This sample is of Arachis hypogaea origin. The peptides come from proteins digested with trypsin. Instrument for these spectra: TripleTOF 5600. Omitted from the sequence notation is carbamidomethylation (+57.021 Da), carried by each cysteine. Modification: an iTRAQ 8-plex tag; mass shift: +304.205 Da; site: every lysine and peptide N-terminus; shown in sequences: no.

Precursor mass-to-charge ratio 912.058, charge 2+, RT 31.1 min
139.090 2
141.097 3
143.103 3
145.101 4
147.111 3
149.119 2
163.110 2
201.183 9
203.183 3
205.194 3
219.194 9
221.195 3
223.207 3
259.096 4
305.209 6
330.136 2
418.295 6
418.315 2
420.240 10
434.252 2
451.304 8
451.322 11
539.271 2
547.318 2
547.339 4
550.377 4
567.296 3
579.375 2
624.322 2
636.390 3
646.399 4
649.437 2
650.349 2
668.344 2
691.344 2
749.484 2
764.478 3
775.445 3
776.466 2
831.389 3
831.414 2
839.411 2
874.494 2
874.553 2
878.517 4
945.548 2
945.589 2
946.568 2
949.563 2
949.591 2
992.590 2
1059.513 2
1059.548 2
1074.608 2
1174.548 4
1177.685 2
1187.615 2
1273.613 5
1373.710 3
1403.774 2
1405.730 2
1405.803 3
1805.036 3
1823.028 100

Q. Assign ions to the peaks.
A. 418.295 [b1], 451.322 [y1], 547.339 [b2], 579.375 [y2], 636.390 [y3], 646.399 [b3], 749.484 [y4], 775.445 [b4], 878.517 [y5], 945.548 [b6], 949.563 [y6], 1074.608 [b7], 1177.685 [y8], 1405.803 [y10]

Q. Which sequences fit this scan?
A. LEVEVAELGQK
Probability: 99%
Lower-ranked matches: n/a

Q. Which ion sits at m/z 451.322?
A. Peak at m/z 451.322, assigned y1: the last residue (K), charge 1+.

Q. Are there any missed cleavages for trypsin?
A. It has none.

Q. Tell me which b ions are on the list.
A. b1, b2, b3, b4, b6 and b7.